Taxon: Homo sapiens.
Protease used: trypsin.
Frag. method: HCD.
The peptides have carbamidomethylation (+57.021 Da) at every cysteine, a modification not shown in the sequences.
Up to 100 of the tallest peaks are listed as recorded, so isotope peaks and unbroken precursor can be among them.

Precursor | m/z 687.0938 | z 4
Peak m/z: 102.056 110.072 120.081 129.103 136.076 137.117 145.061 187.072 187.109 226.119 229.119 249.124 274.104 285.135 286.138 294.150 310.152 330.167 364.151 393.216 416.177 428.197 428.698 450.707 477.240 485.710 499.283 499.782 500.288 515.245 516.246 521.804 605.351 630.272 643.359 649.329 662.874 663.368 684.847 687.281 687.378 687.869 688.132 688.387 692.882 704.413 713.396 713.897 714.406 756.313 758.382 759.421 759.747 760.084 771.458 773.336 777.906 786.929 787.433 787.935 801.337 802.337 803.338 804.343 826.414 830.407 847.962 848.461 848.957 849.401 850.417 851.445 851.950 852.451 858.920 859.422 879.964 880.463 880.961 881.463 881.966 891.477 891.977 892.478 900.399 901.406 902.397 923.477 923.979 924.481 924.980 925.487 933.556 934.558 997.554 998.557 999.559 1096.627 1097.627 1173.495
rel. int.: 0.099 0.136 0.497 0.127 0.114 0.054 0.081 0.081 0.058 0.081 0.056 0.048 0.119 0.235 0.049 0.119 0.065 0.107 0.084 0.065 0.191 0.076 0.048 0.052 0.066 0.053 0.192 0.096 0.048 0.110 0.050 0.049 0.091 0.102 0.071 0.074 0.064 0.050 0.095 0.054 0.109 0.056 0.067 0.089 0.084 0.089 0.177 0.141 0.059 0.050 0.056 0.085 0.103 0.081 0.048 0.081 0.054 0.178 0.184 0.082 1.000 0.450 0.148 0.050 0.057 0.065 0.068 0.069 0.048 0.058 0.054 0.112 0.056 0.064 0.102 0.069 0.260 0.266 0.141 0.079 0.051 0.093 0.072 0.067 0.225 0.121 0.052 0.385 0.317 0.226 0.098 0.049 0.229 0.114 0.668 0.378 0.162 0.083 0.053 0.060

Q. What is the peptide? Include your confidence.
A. FHMVDGNVSGEFTDLVPEKHIVM(ox)K
Chance of being right: 99%

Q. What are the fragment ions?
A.
b7: 801.337
y8: 997.554
immonium F: 120.081
b7 iso1: 802.337
y16²⁺: 923.477
y8 iso1: 998.557
y16²⁺ iso1: 923.979
y15²⁺ iso1: 880.463
y15²⁺: 879.964
b2: 285.135
y8-CH4SO: 933.556
y16²⁺ iso2: 924.481
b8: 900.399
y8²⁺: 499.283
b3: 416.177
y13²⁺ iso1: 787.433
y13²⁺: 786.929
y12²⁺: 713.396
y8 iso2: 999.559
b7 iso2: 803.338
y12²⁺ iso1: 713.897
y15²⁺ iso2: 880.961
immonium H: 110.072
y1-H2O: 129.103
b8 iso1: 901.406
internal SGE: 274.104
y2: 294.150
y8-CH4SO iso1: 934.558
y14²⁺: 851.445
b4: 515.245
internal TDL: 330.167
b5: 630.272
immonium E: 102.056
y16²⁺ iso3: 924.980
y8²⁺ iso1: 499.782
y16-CH4SO²⁺: 891.477
y10²⁺: 605.351
internal PEKHIV: 704.413
internal FTD: 364.151
y9: 1096.627
y13²⁺ iso2: 787.935
internal SG: 145.061
internal GE: 187.072
y15²⁺ iso3: 881.463
y16-CH4SO²⁺ iso1: 891.977
y5: 643.359
y15-CH4SO²⁺ iso1: 848.461
y15-CH4SO²⁺: 847.962
y16-CH4SO²⁺ iso2: 892.478
internal FTDL: 477.240
y3: 393.216
y11²⁺: 662.874
y14²⁺ iso2: 852.451
b11: 1173.495
internal VS: 187.109
internal DL: 229.119
y14²⁺ iso1: 851.950
y9 iso1: 1097.627
b9-NH3²⁺: 485.710
b8²⁺: 450.707
b4 iso1: 516.246
b7 iso3: 804.343
b2 iso1: 286.138
b4-H2O²⁺: 249.124
y15-CH4SO²⁺ iso2: 848.957
y8²⁺ iso2: 500.288
y6: 771.458